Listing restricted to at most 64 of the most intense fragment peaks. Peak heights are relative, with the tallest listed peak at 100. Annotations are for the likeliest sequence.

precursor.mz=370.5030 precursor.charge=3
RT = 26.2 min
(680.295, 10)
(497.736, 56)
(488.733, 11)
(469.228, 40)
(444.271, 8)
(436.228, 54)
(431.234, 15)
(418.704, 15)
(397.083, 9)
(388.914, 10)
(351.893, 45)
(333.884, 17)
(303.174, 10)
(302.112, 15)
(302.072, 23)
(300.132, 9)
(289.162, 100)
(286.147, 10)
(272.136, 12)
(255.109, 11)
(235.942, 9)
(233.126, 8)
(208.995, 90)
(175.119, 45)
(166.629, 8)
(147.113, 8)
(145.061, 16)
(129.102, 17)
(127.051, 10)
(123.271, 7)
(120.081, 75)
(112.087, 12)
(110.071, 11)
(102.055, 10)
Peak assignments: y2+ (289.162), imm. F (120.081), y8++ (497.736), y3+ (436.228), y1+ (175.119), y7++ (469.228), a2+ (145.061), y6++ (418.704), y2-NH3+ (272.136), imm. R-NH3 (112.087), y8-H2O++ (488.733), imm. E (102.055), y5+ (680.295)
Proposed sequence: DGTRDEFNR (0.99)
Mods: none
Theoretical neutral mass: 1108.4897 Da
Protein: Transcriptional repressor NrdR (nrdR, A0A3Q8CKJ3)
Residues: 55-63
Taxon: Liquorilactobacillus hordei
Neutral mass: 1108.487 Da
Residues the ladder does not order: D5-E6

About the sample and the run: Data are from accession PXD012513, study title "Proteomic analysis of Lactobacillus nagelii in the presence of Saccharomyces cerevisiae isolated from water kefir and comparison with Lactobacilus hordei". Label-free proteomics of water kefir lactic acid bacteria (Lactobacillus nagelii and Lactobacillus hordei) grown alone or in co-culture with Saccharomyces cerevisiae, to predict metabolic exchange between bacteria and yeast. Cultures were grown in water kefir medium for 10 h in triplicate; this dataset holds a single-culture L. hordei run. Sample conditions: organism: Liquorilactobacillus hordei; strain: TMW 1.1822; material: whole culture cells; treatment: none (single culture); time: 10 hour; medium: water kefir medium. Enzyme: trypsin. Data were collected with HCD fragmentation on Q Exactive HF.